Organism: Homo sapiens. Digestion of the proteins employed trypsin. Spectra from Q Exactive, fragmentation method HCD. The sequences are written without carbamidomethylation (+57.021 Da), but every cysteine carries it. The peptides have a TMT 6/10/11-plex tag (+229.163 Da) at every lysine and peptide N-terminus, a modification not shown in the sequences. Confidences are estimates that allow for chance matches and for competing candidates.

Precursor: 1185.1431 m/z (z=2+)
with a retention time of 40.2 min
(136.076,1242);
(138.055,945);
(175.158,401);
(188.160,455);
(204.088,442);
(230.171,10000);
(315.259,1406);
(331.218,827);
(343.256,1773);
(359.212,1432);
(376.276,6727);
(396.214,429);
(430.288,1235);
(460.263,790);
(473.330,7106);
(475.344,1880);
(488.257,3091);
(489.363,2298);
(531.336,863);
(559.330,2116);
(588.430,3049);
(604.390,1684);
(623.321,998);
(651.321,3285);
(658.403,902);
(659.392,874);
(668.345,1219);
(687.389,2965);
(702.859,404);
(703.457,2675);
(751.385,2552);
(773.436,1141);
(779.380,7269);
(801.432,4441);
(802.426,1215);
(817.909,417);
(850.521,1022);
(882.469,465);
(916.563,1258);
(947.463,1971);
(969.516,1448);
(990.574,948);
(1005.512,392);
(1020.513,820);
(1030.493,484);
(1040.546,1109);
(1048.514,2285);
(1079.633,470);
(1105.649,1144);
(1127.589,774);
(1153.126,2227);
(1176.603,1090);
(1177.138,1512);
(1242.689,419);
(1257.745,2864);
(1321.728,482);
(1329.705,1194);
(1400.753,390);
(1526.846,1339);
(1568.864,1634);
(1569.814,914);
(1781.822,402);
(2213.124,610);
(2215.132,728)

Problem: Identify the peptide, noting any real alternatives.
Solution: {"LSEQNPAASYYNVDVLK": "secure, 99%"}

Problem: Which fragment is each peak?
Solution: 376.276 y1 +K, 489.363 y2 +L, 588.430 y3 +V, 703.457 y4 +D, 916.563 y6 +NV, 1079.633 y7 +Y, 1242.689 y8 +Y, 1400.753 y10 +AS, 1568.864 y12 +PA, 343.256 b1 +L, 430.288 b2 +S, 559.330 b3 +E, 687.389 b4 +Q, 801.432 b5 +N, 969.516 b7 +PA, 1040.546 b8 +A, 1127.589 b9 +S, 1005.512 y16-NH3^2+, 315.259 a1, 531.336 a3, 659.392 a4, 773.436 a5, 136.076 imm(Y), 230.171 intact tag

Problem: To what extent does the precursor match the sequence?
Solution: Referenced to the computed m/z of 1185.1413, the error is +1.5 ppm.